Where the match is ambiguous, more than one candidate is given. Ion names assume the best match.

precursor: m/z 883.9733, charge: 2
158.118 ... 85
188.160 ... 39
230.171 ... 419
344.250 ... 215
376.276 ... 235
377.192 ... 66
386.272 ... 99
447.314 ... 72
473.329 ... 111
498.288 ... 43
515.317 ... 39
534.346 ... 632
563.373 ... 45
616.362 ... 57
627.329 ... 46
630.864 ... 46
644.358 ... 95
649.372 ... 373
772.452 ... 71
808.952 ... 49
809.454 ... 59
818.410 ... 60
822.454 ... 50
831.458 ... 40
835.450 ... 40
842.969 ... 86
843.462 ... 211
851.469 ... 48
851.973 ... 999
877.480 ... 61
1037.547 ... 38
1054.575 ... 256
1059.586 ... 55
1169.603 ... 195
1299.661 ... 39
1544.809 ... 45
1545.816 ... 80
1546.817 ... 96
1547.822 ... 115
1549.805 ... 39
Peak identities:
- 230.17: whole tag
- 376.28: y1
- 386.27: b1
- 447.31: y2
- 498.29: b2-17
- 515.32: b2
- 534.35: y3
- 616.36: a3
- 627.33: b3-17
- 644.36: b3
- 649.37: y4
- 851.97: precursor-64^2+
- 877.48: y6
- 1054.58: b7-64
- 1059.59: y8-64
- 1169.60: b8-64
Rank 1: [TMT6plex]-REEM[Oxidation]VLDDSAK[TMT6plex]
Confidence: 99%
Mods: a TMT 6/10/11-plex tag on the N-terminus, oxidation on M4 and a TMT 6/10/11-plex tag on K11; Molecular formula: C68[13C]8H129N17[15N]2O26S; Theoretical neutral mass: 1765.9286 Da; Precursor mass error: +2.0 ppm; Share of listed intensity explained: 67%; Bonds covered: 8 of 10; Protein match: Sarcoplasmic/endoplasmic reticulum calcium ATPase 1 (Atp2a1, Q8R429); Residues: 573-583; Protein's organism: Mus musculus; Order not fixed by the main ion series: M4-V5, L6-D7

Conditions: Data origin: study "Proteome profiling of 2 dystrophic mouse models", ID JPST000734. The origin of the sample is Mus musculus. Cleavage enzyme: trypsin. Instrument: Q Exactive (fragmentation by HCD).